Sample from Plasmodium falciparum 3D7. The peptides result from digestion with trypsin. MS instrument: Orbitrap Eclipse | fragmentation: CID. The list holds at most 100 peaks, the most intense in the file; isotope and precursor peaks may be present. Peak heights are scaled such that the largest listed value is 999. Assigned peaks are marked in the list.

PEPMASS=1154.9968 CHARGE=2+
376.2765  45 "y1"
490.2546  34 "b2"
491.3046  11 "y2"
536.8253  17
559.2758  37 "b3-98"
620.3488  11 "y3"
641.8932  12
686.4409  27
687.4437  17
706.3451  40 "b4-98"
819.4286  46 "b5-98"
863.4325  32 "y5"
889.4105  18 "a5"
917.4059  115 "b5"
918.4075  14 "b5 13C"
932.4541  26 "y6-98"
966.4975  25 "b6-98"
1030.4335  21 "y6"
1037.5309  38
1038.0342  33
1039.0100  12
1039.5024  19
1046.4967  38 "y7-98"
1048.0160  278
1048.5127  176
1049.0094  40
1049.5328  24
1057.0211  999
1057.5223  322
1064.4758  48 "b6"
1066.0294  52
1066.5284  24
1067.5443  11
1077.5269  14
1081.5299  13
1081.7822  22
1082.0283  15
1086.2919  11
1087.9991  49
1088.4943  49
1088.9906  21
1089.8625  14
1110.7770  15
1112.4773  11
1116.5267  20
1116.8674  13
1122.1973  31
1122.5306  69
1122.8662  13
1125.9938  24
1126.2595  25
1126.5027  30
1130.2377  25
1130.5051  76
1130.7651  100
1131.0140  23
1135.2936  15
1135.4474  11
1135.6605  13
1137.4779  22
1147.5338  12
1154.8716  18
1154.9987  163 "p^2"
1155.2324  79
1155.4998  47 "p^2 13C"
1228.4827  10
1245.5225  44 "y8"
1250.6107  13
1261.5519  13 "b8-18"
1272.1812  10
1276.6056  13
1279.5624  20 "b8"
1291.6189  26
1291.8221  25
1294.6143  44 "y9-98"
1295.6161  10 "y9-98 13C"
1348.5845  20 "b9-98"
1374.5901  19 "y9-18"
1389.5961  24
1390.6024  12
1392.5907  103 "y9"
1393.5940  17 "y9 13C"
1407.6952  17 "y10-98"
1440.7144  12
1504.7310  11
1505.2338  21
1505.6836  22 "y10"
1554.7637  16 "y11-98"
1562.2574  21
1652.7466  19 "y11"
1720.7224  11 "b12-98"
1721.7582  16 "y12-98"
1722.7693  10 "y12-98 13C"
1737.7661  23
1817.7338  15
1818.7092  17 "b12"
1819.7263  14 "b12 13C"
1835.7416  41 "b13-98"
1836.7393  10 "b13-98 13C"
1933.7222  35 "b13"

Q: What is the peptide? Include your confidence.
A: (tmt)-MES(ph)FIFTNS(ph)NEEDK(tmt)
Conf.: confident, 99%

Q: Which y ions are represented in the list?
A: y1, y2, y3, y5, y6, y8, y9, y10 and y11.

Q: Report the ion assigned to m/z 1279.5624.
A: The m/z 1279.5624 peak is b8, meaning the first 8 residues (MESFIFTN), charge 1+.

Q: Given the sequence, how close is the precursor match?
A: Compared with the calculated m/z (1154.9961), the error amounts to +0.6 ppm.